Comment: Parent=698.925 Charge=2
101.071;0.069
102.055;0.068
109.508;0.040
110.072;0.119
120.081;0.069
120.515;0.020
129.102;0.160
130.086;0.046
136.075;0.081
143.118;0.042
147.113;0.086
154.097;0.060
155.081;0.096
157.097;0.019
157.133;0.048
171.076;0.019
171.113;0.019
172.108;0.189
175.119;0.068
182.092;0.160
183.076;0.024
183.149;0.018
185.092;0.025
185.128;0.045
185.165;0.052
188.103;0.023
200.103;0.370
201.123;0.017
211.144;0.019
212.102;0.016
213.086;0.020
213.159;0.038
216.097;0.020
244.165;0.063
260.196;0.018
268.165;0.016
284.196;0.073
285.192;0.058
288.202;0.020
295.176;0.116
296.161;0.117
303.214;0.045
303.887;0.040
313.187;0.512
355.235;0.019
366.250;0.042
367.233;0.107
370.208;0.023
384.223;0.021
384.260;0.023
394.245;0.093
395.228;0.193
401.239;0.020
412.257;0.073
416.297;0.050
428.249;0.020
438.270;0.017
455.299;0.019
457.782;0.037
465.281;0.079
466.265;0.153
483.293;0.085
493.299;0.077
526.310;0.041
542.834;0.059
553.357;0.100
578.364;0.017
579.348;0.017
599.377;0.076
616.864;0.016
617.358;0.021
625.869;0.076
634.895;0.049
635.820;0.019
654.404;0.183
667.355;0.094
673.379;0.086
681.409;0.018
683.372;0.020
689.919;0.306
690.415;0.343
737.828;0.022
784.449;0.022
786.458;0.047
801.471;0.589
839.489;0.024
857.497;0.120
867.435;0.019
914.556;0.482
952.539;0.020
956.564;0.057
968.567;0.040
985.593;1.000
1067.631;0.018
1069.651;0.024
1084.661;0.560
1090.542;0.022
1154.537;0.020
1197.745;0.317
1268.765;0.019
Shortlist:
1) QALVAIFTHLRK (99%)
PTMs: none | Calculated mass: 1395.8351 Da | Share of listed intensity explained: 82% | Cleavages seen: 11 of 11 | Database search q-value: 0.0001 | Source protein: Cytoplasmic dynein 1 heavy chain 1 (DYNC1H1, Q14204) | Protein's organism: Homo sapiens | Neutral mass: 1395.835 Da | Order not fixed by the main ion series: none
Fragment matches: {"101.071": "a1", "110.072": "imm H", "120.081": "imm F", "129.102": "y1-H2O", "130.086": "y1-NH3", "143.118": "internal VA-CO", "147.113": "y1", "157.133": "internal AL-CO", "171.113": "internal VA", "172.108": "a2", "182.092": "b2-H2O", "183.076": "b2-NH3", "185.128": "internal AL", "185.165": "internal LV-CO", "200.103": "b2", "213.159": "internal LV", "284.196": "internal ALV", "285.192": "a3", "295.176": "b3-H2O", "296.161": "b3-NH3", "303.214": "y2", "313.187": "b3", "355.235": "internal ALVA", "384.260": "a4", "394.245": "b4-H2O", "395.228": "b4-NH3", "401.239": "y6^2", "412.257": "b4", "416.297": "y3", "455.299": "a5", "457.782": "y7^2", "465.281": "b5-H2O", "466.265": "b5-NH3", "483.293": "b5", "493.299": "y8^2", "542.834": "y9^2", "553.357": "y4", "578.364": "b6-H2O", "579.348": "b6-NH3", "599.377": "y10^2", "616.864": "b11-H2O^2", "617.358": "b11-NH3^2", "625.869": "b11^2", "634.895": "y11^2", "654.404": "y5", "689.919": "p-H2O^2", "690.415": "p-NH3^2", "784.449": "y6-NH3", "801.471": "y6", "914.556": "y7", "968.567": "y8-NH3", "985.593": "y8", "1067.631": "y9-NH3", "1084.661": "y9", "1197.745": "y10"}

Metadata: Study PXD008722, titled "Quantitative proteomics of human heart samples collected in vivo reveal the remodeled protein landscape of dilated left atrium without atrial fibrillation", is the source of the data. Species sampled: Homo sapiens. Conditions of this sample: material: right atrium biopsy; clinical group: mitral valve regurgitation; fraction: 7. Protein digestion was performed with trypsin. Fragment spectra were generated by HCD and measured on Q Exactive.